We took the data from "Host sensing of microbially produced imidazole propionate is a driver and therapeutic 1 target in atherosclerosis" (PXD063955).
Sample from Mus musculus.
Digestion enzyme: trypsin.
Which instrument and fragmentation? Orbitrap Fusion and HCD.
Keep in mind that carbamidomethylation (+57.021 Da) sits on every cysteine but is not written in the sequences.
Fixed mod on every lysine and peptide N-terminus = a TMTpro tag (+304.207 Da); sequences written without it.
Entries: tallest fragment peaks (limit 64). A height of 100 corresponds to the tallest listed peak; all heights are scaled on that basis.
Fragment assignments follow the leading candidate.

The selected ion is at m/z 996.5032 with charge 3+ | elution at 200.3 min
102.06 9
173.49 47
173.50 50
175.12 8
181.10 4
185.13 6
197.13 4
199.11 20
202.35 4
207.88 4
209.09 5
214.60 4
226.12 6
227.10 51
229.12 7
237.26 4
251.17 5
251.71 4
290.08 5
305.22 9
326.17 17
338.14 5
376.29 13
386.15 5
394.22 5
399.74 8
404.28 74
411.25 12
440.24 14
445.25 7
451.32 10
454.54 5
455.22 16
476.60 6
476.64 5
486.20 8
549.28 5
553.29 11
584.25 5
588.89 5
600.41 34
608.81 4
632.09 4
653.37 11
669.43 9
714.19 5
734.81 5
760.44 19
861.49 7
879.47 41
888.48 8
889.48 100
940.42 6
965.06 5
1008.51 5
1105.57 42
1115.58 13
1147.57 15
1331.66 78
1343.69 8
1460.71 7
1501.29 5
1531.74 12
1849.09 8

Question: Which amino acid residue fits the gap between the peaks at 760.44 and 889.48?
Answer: Difference 129.04, in line with glutamate (E) (residue mass 129.04).

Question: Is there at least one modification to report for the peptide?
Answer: None to report.

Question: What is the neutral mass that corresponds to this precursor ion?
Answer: 2986.488 Da, from (m/z − 1.00728) × 3.

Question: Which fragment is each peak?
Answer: {"175.12": "y1", "411.25": "y3", "653.37": "y5", "879.47": "y7", "440.24": "y7^2+", "1008.51": "y8", "1105.57": "y9", "553.29": "y9^2+", "1331.66": "y11", "1460.71": "y12", "1531.74": "y13", "404.28": "b1", "600.41": "b3", "760.44": "b4", "889.48": "b5", "1115.58": "b7", "1343.69": "b9", "394.22": "y3-NH3", "608.81": "y10-H2O^2+", "376.29": "a1", "861.49": "a5", "185.13": "int. LA", "197.13": "int. PV", "199.11": "int. EP-CO", "209.09": "int. EP-H2O", "227.10": "int. EP", "229.12": "int. EV", "290.08": "int. CE", "326.17": "int. PEV", "455.22": "int. EPEV", "486.20": "int. PVCE", "102.06": "imm(E)", "305.22": "tag ion"}

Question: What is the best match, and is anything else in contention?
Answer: VPVCEPEVELAEPEPEPELEHVR
Confidence: 0.99
Could also be: none

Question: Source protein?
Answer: G2/mitotic-specific cyclin-B1 (Ccnb1, P24860), residues 86 to 108.

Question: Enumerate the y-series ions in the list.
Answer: y1, y3, y5, y7, y8, y9, y11, y12 and y13.

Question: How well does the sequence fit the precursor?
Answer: Using the theoretical m/z of 996.5046, one obtains an error of -1.4 ppm.

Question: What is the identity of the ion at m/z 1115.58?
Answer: At m/z 1115.58: b7, corresponding to the first 7 residues (VPVCEPE), charge 1+.